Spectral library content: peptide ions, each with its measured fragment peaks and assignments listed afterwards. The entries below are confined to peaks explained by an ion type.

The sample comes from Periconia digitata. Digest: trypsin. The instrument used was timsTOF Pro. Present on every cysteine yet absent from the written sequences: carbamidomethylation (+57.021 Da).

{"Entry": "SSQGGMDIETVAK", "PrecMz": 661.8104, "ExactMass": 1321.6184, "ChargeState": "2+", "peak_mz": [285.117, 360.144, 417.170, 418.263, 547.304, 548.209, 618.297, 652.807, 759.290, 775.415, 776.327, 906.450, 963.472, 1006.409, 1020.500, 1148.567, 1218.555], "int": [3, 2, 2, 8, 16, 3, 3, 12, 3, 38, 4, 18, 47, 5, 100, 30, 4], "ion": ["b3-H2O", "b4", "b5", "y4", "y5", "b6", "y12^2", "precursor-H2O^2", "b8-NH3", "y7", "b8", "y8", "y9", "b10", "y10", "y11", "y12-NH3"]}
Estimated confidence: high, 99%

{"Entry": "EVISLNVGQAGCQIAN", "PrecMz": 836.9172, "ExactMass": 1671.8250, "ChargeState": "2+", "peak_mz": [411.219, 524.303, 542.314, 605.262, 733.329, 755.422, 861.384, 918.405, 923.477, 940.502, 993.522, 1011.539, 1068.572, 1131.515, 1228.602, 1356.652, 1522.739], "int": [9, 25, 21, 9, 31, 93, 9, 39, 42, 12, 8, 45, 16, 12, 10, 100, 15], "ion": ["b4-H2O", "b5-H2O", "b5", "y5", "y7", "b7", "y8", "y9", "b9-NH3", "b9", "b10-H2O", "b10", "b11", "y11", "b12", "b13", "b15-H2O"]}
Estimated confidence: high, 99%